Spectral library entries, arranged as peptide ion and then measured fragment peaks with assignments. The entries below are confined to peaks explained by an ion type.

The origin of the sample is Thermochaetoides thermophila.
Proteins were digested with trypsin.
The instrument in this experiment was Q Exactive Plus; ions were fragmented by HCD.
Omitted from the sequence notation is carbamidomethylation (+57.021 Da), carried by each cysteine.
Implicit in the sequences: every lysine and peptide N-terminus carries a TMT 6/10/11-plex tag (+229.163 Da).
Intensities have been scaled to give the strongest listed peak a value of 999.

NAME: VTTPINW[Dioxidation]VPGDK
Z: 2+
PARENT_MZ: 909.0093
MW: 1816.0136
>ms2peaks
  159.0909;59 "imm(W)"
  230.1694;466 "intact tag"
  301.2425;93 "a1"
  329.2375;167 "b1"
  376.2743;496 "y1"
  430.2849;143 "b2"
  503.3359;38 "a3"
  513.3232;53 "b3-H2O"
  531.3326;292 "b3"
  543.2531;62 "int(PINW[Dioxidation])"
  642.3238;57 "int(PINW[Dioxidation]V)"
  645.3752;999 "y4"
  713.4745;61 "a5"
  741.4676;106 "b5"
  744.4430;221 "y5"
  855.5124;177 "b6"
  900.0075;142 "p-H2O^2"
  962.5064;65 "y6"
  1073.5842;241 "b7"
  1076.5544;58 "y7"
  1172.6541;209 "b8"
  1269.6681;45 "y9-NH3"
  1286.6896;146 "y9"
  1387.7450;32 "y10"
  1441.7509;50 "b11"
  1442.7513;53 "b11 iso1"
  1488.7803;47 "y11"
END
Probability correct: 90%